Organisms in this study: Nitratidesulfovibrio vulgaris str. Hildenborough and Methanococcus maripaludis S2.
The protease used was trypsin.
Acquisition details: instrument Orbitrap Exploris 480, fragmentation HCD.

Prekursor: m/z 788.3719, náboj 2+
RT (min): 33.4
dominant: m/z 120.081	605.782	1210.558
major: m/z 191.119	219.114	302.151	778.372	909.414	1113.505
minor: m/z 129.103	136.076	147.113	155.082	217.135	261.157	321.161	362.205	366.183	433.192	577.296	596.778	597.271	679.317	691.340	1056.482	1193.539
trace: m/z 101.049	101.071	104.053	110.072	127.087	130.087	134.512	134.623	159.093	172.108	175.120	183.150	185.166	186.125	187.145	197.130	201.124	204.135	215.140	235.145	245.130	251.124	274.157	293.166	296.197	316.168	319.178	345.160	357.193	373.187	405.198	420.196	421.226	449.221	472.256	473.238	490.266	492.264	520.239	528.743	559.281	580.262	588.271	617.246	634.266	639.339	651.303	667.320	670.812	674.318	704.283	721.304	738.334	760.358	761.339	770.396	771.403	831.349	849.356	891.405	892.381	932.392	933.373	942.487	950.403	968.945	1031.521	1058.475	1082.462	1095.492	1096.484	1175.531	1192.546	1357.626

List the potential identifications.
AFFPGFMSNSQTGGK
Estimated probability: 0.99
Not ruled out: nothing close

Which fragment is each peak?
101.071  Imm-Q
104.053  Imm-M
120.081  Imm-F
127.087  int(PG-CO)
129.103  y1-H2O
130.087  y1-NH3
147.113  y1
155.082  int(PG)
186.125  y2-H2O
191.119  a2
204.135  y2
217.135  int(FP-CO)
219.114  b2
245.130  int(FP)
261.157  y3
302.151  int(FPG)
362.205  y4
366.183  b3
433.192  int(PGFM)
449.221  int(FFPG)
472.256  y5-H2O
473.238  y5-NH3
490.266  y5
528.743  y10++
559.281  y6-H2O
577.296  y6
596.778  y12-H2O++
597.271  y12-NH3++
605.782  y12++
634.266  int(PGFMSN)
667.320  b6
674.318  y7-NH3
679.317  y13++
691.340  y7
760.358  y8-H2O
761.339  y8-NH3
778.372  y8
891.405  y9-H2O
892.381  y9-NH3
909.414  y9
1056.482  y10
1095.492  y11-H2O
1096.484  y11-NH3
1113.505  y11
1192.546  y12-H2O
1193.539  y12-NH3
1210.558  y12
1357.626  y13

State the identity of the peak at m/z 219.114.
m/z 219.114 is b2: the first 2 residues (AF), charge 1+.

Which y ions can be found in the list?
y1, y2, y3, y4, y5, y6, y7, y8, y9, y10, y11, y12 and y13.